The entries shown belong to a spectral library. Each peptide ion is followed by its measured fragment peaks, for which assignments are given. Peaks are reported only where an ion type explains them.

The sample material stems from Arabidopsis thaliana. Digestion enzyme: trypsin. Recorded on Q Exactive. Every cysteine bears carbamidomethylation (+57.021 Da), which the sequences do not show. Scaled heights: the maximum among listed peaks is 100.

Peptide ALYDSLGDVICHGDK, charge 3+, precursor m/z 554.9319
peak(129.103, 11) y1-H2O
peak(130.087, 5) y1-NH3
peak(136.076, 100) Imm-Y
peak(147.112, 8) y1
peak(157.134, 66) a2
peak(173.129, 20) int SL-CO
peak(185.129, 13) b2
peak(201.124, 7) int SL
peak(203.065, 1) int DS
peak(251.103, 15) int YD-CO
peak(279.098, 32) int YD
peak(286.140, 3) int LGD
peak(298.099, 9) int CH
peak(310.115, 3) int HGD
peak(319.163, 10) y3
peak(348.120, 15) int YDS-H2O
peak(366.130, 15) int YDS
peak(373.170, 3) int DSLG
peak(438.210, 5) y4-H2O
peak(456.222, 26) y4
peak(470.148, 1) int CHGD
peak(500.732, 1) y9²⁺
peak(598.239, 1) y5-H2O
peak(599.226, 1) y5-NH3
peak(616.251, 38) y5
peak(729.334, 25) y6
peak(828.404, 12) y7
peak(943.431, 10) y8
peak(1000.454, 52) y9
peak(1113.531, 4) y10
peak(1200.562, 4) y11
Confidence: 99%

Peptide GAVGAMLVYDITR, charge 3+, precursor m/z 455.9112
peak(101.072, 21) a2
peak(104.053, 35) Imm-M
peak(112.087, 3) Imm-R-NH3
peak(129.067, 9) b2
peak(129.102, 15) int VG-CO
peak(136.076, 100) Imm-Y
peak(157.098, 9) int VG
peak(158.092, 10) y1-NH3
peak(175.119, 51) y1
peak(185.165, 8) int LV-CO
peak(213.160, 2) int LV
peak(215.139, 4) int IT
peak(228.134, 16) b3
peak(251.104, 2) int YD-CO
peak(259.140, 20) y2-NH3
peak(260.106, 21) int GAM
peak(276.167, 13) y2
peak(279.098, 11) int YD
peak(328.200, 5) a5
peak(356.193, 11) b5
peak(359.174, 1) int VGAM
peak(373.191, 6) int GAML
peak(378.167, 3) int VYD
peak(389.251, 61) y3
peak(487.237, 5) b6
peak(504.277, 57) y4
peak(667.341, 76) y5
peak(766.410, 24) y6
peak(879.499, 11) y7
Confidence: 99%